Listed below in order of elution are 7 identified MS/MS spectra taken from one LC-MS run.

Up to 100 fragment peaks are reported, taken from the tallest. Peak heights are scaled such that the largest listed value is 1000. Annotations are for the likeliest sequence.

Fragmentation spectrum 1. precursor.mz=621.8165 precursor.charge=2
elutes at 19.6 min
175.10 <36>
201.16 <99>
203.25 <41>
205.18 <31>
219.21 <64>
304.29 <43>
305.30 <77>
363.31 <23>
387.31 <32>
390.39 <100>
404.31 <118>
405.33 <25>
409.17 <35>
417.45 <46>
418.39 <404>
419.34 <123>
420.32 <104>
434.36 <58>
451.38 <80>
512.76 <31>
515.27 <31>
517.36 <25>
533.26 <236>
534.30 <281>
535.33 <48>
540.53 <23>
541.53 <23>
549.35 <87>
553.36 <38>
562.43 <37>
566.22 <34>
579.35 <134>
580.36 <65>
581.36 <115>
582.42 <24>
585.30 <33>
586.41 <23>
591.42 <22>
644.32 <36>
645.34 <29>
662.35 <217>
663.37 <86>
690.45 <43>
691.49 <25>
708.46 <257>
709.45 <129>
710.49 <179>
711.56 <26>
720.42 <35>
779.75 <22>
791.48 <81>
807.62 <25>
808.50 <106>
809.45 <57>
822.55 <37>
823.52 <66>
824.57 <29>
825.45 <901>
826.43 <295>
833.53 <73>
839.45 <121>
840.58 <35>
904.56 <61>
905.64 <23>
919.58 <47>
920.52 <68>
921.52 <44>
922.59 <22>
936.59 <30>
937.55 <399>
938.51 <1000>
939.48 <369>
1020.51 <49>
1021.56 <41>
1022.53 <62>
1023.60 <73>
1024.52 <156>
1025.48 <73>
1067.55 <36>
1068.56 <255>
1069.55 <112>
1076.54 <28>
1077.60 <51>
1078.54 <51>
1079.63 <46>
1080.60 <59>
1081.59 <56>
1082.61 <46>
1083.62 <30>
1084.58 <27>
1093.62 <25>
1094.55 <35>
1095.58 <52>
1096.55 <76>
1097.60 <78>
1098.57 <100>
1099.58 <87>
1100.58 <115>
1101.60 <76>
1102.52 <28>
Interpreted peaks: y1+ at 175.10 | y3+ at 404.31 | y4+ at 533.26 | y5+ at 662.35 | y6+ at 825.45 | b1+ at 418.39 | b2+ at 581.36 | b3+ at 710.49 | b4+ at 839.45 | b6+ at 1068.56 | y4-H2O+ at 515.27 | y5-H2O+ at 644.32 | b5-NH3+ at 936.59 | a1+ at 390.39 | a2+ at 553.36 | y3+ 13C at 405.33 | b1+ 13C at 419.34 | b2+ 13C at 582.42 | y5+ 13C at 663.37 | b3+ 13C at 711.56 | y6+ 13C at 826.43 | b4+ 13C at 840.58 | b6+ 13C at 1069.55
Best hit: (itraq8)-IYEENDR
Conf.: 90%
Precursor error: -0.8 ppm | Protein: Secretogranin-3 (Scg3, P47868) | Observed mass: 1241.618 Da

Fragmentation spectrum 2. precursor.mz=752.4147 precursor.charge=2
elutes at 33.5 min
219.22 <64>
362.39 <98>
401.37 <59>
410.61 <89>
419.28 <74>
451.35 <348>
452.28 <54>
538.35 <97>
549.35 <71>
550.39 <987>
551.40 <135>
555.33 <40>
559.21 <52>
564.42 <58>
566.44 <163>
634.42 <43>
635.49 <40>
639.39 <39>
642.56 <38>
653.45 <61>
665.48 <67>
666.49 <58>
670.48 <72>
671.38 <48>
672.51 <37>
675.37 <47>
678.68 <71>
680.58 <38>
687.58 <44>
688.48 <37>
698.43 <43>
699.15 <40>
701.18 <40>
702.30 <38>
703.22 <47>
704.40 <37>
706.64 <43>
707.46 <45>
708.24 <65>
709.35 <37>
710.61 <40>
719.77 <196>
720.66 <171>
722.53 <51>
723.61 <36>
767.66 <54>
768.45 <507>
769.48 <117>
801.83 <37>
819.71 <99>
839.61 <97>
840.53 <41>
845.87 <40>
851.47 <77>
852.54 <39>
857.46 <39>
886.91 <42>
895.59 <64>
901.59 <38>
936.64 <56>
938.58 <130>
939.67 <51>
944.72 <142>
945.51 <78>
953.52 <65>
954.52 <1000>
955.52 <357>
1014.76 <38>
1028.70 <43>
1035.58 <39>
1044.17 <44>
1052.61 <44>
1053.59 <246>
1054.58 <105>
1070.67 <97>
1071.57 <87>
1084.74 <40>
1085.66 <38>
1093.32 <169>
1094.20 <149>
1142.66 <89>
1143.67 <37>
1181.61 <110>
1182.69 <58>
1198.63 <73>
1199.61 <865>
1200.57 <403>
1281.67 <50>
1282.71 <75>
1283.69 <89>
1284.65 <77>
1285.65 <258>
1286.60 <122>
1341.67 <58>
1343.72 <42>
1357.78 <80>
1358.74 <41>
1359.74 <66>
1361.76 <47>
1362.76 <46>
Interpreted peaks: y1+ at 451.35 | y2+ at 550.39 | y3+ at 665.48 | y5+ at 851.47 | y6+ at 938.58 | y8+ at 1142.66 | b1+ at 362.39 | b2+ at 419.28 | b3+ at 566.44 | b4+ at 653.45 | b5+ at 768.45 | b6+ at 839.61 | b7+ at 954.52 | b8+ at 1053.59 | b2-H2O+ at 401.37 | b8-H2O+ at 1035.58 | a3+ at 538.35 | y1+ 13C at 452.28 | y2+ 13C at 551.40 | b5+ 13C at 769.48 | b6+ 13C at 840.53 | y5+ 13C at 852.54 | y6+ 13C at 939.67 | b7+ 13C at 955.52 | b8+ 13C at 1054.58 | y8+ 13C at 1143.67
Best hit: (itraq8)-GGFSDADVK(itraq8)
Conf.: 99%
Precursor error: -2.8 ppm | Observed mass: 1502.815 Da

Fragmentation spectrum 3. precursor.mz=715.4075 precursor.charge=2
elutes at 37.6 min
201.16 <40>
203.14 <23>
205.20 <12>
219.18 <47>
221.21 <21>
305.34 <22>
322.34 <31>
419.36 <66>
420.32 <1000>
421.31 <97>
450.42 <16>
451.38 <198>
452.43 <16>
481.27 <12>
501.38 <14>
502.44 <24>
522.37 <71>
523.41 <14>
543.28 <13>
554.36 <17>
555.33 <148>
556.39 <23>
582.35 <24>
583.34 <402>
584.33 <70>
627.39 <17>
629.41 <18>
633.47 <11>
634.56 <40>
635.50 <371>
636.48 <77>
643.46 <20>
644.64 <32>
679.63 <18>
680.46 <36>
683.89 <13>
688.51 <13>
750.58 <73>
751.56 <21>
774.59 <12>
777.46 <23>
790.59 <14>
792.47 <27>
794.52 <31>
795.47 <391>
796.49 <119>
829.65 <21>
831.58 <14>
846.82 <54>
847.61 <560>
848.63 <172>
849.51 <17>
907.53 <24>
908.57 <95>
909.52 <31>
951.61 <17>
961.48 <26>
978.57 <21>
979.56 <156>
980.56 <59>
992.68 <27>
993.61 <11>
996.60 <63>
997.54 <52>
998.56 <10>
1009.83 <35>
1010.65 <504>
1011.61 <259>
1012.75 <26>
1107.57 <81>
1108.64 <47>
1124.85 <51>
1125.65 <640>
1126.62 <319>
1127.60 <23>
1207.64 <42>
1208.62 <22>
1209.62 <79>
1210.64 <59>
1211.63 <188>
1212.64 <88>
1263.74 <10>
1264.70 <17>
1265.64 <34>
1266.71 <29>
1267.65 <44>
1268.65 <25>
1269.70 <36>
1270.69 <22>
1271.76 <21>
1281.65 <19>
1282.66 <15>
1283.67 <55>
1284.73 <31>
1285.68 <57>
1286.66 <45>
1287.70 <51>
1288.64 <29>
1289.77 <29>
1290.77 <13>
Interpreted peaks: y1+ at 451.38 | y2+ at 522.37 | y3+ at 635.50 | y4+ at 750.58 | y5+ at 847.61 | y6+ at 1010.65 | b1+ at 420.32 | b2+ at 583.34 | b3+ at 680.46 | b4+ at 795.47 | b5+ at 908.57 | b6+ at 979.56 | y5-H2O+ at 829.65 | y6-H2O+ at 992.68 | b4-H2O+ at 777.46 | b6-H2O+ at 961.48 | a2+ at 555.33 | b1+ 13C at 421.31 | y1+ 13C at 452.43 | y2+ 13C at 523.41 | b2+ 13C at 584.33 | y3+ 13C at 636.48 | y4+ 13C at 751.56 | b4+ 13C at 796.49 | y5+ 13C at 848.63 | b5+ 13C at 909.52 | b6+ 13C at 980.56 | y6+ 13C at 1011.61
Best hit: (itraq8)-DYPDLAK(itraq8)
Conf.: 99%
Precursor error: -4.9 ppm | Protein: Sterol carrier protein 2 (Scp2, P11915) | Observed mass: 1428.800 Da

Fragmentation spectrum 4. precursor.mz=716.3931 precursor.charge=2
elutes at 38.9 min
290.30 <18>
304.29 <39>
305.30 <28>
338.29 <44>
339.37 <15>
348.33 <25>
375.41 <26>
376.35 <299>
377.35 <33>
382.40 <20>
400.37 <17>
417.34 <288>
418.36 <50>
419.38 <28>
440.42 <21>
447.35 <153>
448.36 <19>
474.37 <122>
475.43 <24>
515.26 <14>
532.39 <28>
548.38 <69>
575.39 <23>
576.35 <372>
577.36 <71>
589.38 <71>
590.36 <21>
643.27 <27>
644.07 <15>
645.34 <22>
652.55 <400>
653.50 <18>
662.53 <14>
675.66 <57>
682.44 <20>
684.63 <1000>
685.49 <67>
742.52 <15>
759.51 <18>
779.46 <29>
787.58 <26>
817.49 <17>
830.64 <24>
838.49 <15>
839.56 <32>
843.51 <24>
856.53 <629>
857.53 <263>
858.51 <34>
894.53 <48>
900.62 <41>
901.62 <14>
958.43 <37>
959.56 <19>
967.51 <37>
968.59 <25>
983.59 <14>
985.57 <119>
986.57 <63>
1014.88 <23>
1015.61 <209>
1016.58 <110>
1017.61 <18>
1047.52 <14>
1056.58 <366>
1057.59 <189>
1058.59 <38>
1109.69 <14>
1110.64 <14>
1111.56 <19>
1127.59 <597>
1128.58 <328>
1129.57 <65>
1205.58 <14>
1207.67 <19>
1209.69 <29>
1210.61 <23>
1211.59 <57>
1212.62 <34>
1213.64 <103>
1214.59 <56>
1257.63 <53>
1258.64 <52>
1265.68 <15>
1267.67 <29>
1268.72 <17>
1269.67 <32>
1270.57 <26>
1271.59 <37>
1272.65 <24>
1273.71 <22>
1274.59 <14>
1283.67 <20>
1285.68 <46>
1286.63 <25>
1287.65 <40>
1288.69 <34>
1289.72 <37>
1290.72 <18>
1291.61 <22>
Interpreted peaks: y2+ at 304.29 | y3+ at 417.34 | y4+ at 532.39 | y7+ at 856.53 | y8+ at 985.57 | y9+ at 1056.58 | b1+ at 376.35 | b2+ at 447.35 | b3+ at 576.35 | b5+ at 787.58 | b6+ at 900.62 | b7+ at 1015.61 | b9+ at 1257.63 | y7-NH3+ at 839.56 | y8-H2O+ at 967.51 | a1+ at 348.33 | a3+ at 548.38 | b1+ 13C at 377.35 | y3+ 13C at 418.36 | b2+ 13C at 448.36 | b3+ 13C at 577.36 | y7+ 13C at 857.53 | b6+ 13C at 901.62 | y8+ 13C at 986.57 | b7+ 13C at 1016.58 | y9+ 13C at 1057.59 | b9+ 13C at 1258.64
Best hit: (itraq8)-AAEPNLDLER
Conf.: 90%
Precursor error: +3.1 ppm | Protein: Microtubule-actin cross-linking factor 1 (Macf1, D3ZHV2) | Observed mass: 1430.772 Da

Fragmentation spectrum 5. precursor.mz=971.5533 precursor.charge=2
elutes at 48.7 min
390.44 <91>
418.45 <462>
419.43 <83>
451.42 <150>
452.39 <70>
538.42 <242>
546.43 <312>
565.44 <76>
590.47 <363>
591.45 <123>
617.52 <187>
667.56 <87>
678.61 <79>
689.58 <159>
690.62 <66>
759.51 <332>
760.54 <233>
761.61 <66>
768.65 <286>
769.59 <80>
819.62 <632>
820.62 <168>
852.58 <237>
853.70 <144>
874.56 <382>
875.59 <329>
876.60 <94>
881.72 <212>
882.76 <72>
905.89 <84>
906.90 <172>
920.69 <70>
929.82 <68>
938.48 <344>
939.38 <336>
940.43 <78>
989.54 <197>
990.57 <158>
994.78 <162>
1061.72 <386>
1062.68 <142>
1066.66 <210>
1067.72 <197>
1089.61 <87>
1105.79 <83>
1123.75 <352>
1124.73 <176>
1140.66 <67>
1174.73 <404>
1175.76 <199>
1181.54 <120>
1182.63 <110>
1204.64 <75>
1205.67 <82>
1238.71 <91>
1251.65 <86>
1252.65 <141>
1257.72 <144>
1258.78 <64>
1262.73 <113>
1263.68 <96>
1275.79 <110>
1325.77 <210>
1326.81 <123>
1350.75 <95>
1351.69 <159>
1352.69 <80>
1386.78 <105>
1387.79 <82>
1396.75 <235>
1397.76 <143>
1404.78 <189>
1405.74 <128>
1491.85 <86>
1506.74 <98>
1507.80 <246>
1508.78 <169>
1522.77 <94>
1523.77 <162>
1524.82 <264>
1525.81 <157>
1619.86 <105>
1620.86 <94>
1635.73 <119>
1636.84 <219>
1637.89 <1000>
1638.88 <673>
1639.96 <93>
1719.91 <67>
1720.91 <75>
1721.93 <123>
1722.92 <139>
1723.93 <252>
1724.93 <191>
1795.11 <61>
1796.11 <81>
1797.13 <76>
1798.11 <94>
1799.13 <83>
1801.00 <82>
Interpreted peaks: y1+ at 451.42 | y2+ at 538.42 | y3+ at 667.56 | y4+ at 768.65 | y5+ at 881.72 | y6+ at 994.78 | y7+ at 1123.75 | y8+ at 1238.71 | y9+ at 1325.77 | y10+ at 1396.75 | y11+ at 1524.82 | b1+ at 418.45 | b2+ at 546.43 | b3+ at 617.52 | b5+ at 819.62 | b7+ at 1061.72 | b8+ at 1174.73 | b9+ at 1275.79 | b10+ at 1404.78 | b11+ at 1491.85 | y7-H2O+ at 1105.79 | b9-H2O+ at 1257.72 | b10-H2O+ at 1386.78 | a1+ at 390.44 | a6+ at 920.69 | b1+ 13C at 419.43 | y4+ 13C at 769.59 | b5+ 13C at 820.62 | y5+ 13C at 882.76 | b7+ 13C at 1062.68 | y7+ 13C at 1124.73 | b8+ 13C at 1175.76 | y9+ 13C at 1326.81 | y10+ 13C at 1397.76 | b10+ 13C at 1405.74 | y11+ 13C at 1525.81
Best hit: (itraq8)-LQASDELLTESK(itraq8)
Conf.: 99%
Precursor error: +2.1 ppm | Observed mass: 1941.092 Da

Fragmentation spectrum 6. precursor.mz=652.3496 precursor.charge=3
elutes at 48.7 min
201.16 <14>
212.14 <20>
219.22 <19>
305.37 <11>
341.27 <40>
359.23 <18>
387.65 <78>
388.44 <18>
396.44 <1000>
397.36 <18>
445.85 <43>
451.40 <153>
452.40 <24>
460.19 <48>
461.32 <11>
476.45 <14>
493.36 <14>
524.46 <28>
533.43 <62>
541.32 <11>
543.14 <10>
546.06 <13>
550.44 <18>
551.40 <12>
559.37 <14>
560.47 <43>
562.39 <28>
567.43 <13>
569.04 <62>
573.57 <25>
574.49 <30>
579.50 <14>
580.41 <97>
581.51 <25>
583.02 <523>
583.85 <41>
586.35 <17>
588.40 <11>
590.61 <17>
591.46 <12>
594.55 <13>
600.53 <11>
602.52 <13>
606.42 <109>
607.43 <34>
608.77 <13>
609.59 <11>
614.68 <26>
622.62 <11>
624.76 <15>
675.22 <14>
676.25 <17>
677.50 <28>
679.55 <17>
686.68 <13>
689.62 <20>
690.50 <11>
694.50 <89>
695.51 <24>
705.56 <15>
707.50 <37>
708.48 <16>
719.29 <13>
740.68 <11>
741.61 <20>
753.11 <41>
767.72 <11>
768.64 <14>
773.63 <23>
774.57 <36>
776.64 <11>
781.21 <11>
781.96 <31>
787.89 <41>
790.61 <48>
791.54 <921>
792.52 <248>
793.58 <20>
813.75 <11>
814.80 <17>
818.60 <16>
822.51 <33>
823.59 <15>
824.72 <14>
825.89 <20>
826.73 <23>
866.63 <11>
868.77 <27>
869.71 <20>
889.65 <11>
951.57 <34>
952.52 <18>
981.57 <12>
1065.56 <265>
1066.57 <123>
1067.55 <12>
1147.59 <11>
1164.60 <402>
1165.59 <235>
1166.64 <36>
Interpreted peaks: y1+ at 451.40 | y2+ at 580.41 | y3+ at 694.50 | y4+ at 791.54 | y4++ at 396.44 | y5++ at 445.85 | b5+ at 606.42 | b6+ at 707.50 | b7+ at 822.51 | b8+ at 951.57 | b9+ at 1065.56 | b9++ at 533.43 | b10+ at 1164.60 | b10++ at 583.02 | b13++ at 753.11 | y2-H2O+ at 562.39 | y3-NH3+ at 677.50 | y4-NH3+ at 774.57 | b9-H2O++ at 524.46 | y1+ 13C at 452.40 | y2+ 13C at 581.51 | b5+ 13C at 607.43 | y3+ 13C at 695.51 | b6+ 13C at 708.48 | y4+ 13C at 792.52 | b7+ 13C at 823.59 | b8+ 13C at 952.52 | b9+ 13C at 1066.57 | b10+ 13C at 1165.59
Best hit: (ac)-SLHILTDENVPNEK(itraq8)
Conf.: 99%
Precursor error: -2.3 ppm | Protein: Transforming, acidic coiled-coil containing protein 3, isoform CRA_a (Tacc3, A6IK54) | Observed mass: 1954.027 Da

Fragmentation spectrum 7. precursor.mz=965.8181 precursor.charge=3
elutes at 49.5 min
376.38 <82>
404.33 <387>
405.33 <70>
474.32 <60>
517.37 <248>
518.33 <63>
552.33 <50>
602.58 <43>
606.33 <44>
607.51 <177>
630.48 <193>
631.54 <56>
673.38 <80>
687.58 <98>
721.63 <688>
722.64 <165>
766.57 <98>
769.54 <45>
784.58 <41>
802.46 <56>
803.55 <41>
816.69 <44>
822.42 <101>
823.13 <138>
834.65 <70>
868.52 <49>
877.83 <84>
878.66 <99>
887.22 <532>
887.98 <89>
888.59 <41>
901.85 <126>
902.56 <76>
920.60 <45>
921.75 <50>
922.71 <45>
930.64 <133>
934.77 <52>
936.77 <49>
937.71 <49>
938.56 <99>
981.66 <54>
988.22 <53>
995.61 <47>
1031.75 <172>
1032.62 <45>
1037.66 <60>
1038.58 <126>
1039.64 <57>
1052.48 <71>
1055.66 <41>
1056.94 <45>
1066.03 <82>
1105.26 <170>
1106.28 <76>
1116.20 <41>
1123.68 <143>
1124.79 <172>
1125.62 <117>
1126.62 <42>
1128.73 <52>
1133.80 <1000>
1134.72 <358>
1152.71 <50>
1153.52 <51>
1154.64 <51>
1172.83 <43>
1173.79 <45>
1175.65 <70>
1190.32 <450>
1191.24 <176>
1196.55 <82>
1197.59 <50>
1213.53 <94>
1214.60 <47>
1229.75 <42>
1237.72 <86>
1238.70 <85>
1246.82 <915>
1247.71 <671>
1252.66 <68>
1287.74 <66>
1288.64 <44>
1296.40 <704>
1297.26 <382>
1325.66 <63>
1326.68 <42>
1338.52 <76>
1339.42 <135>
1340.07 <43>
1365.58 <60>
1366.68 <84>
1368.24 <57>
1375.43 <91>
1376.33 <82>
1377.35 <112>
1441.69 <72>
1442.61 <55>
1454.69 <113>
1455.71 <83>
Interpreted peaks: y6+ at 474.32 | y8+ at 673.38 | y9+ at 802.46 | y11+ at 1055.66 | y13+ at 1213.53 | y13++ at 607.51 | y15+ at 1441.69 | y15++ at 721.63 | y17++ at 822.42 | y18++ at 887.22 | y21++ at 1031.75 | y22++ at 1105.26 | y23++ at 1133.80 | y24++ at 1190.32 | y25++ at 1246.82 | b1+ at 404.33 | b2+ at 517.37 | b3+ at 630.48 | b4+ at 687.58 | b5+ at 834.65 | b8+ at 1123.68 | b9+ at 1252.66 | b11+ at 1454.69 | y13-NH3+ at 1196.55 | y25-H2O++ at 1237.72 | a1+ at 376.38 | b14++ or y18-H2O++ at 877.83 | b17-H2O++ or y11-NH3+ at 1038.58 | b1+ 13C at 405.33 | b2+ 13C at 518.33 | b3+ 13C at 631.54 | y13-NH3+ 13C at 1197.59 | y13+ 13C at 1214.60 | y15+ 13C at 1442.61 | b11+ 13C at 1455.71
Best hit: (itraq8)-VLLGFSSDESDVEASPREQAGGGGAR
Conf.: 99%
Precursor error: +0.4 ppm | Protein: Inner nuclear membrane protein Man1 (Lemd3, A0A8I6GK62) | Observed mass: 2894.432 Da

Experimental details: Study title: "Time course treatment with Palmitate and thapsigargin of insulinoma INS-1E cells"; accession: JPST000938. Material from Rattus rattus was analysed. Conditions of this sample: material: INS-1E insulinoma cells; strain: INS-1E. Cleaved with trypsin. Spectra from LTQ Orbitrap Velos, fragmentation method CID. The fragment scans are low resolution (about ±0.5 m/z).